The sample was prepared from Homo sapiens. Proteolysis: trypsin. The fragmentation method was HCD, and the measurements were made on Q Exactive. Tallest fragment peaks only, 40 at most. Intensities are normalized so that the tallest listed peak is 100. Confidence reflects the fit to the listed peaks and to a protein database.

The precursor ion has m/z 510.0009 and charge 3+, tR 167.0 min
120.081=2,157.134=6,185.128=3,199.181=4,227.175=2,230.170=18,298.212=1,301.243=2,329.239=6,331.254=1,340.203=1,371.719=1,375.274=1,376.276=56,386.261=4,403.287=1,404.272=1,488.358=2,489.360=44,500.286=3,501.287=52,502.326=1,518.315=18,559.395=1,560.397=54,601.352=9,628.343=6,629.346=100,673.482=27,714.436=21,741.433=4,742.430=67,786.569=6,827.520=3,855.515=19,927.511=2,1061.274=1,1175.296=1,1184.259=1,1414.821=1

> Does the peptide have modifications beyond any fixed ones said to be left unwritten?
Yes. Present: a TMT 6/10/11-plex tag on the N-terminus and a TMT 6/10/11-plex tag on K10.

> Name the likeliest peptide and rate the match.
[TMT6plex]-VGDQILLAIK[TMT6plex]
Match confidence: very high, 99%
Other possibilities: -

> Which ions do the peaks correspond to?
376.276 = y1 | 489.360 = y2 | 560.397 = y3 | 673.482 = y4 | 786.569 = y5 | 329.239 = b1 | 386.261 = b2 | 501.287 = b3 | 629.346 = b4 | 742.430 = b5 | 855.515 = b6 | 301.243 = a1 | 601.352 = a4 | 714.436 = a5 | 827.520 = a6 | 157.134 = LA-CO internal | 185.128 = LA internal | 199.181 = IL-CO internal | 227.175 = IL internal | 298.212 = LLA internal | 230.170 = tag ion

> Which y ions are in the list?
y1, y2, y3, y4 and y5.

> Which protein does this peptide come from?
Large ribosomal subunit protein uL14m (MRPL14, Q6P1L8), residues 69 to 78.